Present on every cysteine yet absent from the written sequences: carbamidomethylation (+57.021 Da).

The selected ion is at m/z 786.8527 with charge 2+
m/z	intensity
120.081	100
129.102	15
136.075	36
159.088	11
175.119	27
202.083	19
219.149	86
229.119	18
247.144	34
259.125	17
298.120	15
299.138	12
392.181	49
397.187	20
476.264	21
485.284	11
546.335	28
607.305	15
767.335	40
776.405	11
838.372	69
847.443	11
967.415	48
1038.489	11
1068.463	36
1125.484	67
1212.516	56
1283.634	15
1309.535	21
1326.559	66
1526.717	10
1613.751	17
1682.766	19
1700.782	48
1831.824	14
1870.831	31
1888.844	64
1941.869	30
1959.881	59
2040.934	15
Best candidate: FVNSGTEACMGMLR [0.99]
Molecular formula: C64H105N19O21S3
Monoisotopic mass: 1571.6895 Da
Precursor error: +0.9 ppm
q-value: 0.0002
Measured neutral mass: 1571.691 Da
Labelled peaks:
120.08  imm F
175.12  y1
202.08  int NS
219.15  a2
247.14  b2
476.26  y4
607.31  y5
767.34  y6
838.37  y7
967.42  y8
1068.46  y9
1125.48  y10
1212.52  y11
1309.54  y12-NH3
1326.56  y12

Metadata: Proteins were subjected to digestion with trypsin. MS used: Q Exactive.